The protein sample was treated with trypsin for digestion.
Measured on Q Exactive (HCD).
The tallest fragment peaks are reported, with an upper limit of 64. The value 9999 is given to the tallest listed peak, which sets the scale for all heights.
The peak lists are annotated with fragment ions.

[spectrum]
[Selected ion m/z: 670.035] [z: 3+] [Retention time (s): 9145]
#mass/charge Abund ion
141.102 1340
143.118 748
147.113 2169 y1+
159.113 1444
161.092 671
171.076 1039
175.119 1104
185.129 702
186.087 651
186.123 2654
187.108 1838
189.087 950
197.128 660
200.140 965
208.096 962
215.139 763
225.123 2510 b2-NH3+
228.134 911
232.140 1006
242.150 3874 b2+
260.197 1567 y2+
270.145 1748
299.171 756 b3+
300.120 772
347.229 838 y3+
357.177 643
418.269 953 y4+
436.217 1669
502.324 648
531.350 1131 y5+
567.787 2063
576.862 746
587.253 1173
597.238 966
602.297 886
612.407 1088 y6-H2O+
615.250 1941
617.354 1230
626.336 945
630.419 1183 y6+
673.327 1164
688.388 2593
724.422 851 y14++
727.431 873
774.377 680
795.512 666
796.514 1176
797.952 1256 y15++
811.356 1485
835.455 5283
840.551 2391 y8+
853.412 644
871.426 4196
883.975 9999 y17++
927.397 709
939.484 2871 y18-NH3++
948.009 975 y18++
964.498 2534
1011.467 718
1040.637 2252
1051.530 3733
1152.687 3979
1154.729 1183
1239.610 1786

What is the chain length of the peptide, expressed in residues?
Number of residues: 19.

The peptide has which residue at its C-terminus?
Lysine, written K.

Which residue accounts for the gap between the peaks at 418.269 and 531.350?
A residue mass of 113.084, that of leucine or isoleucine (L/I), matches the observed gap of 113.081.

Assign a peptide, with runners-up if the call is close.
#1 LQGDFASHPSQPLVIASLK (confidence 0.99)

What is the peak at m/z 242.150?
That's b2+ at m/z 242.150, in other words the first 2 residues (LQ), charge 1+.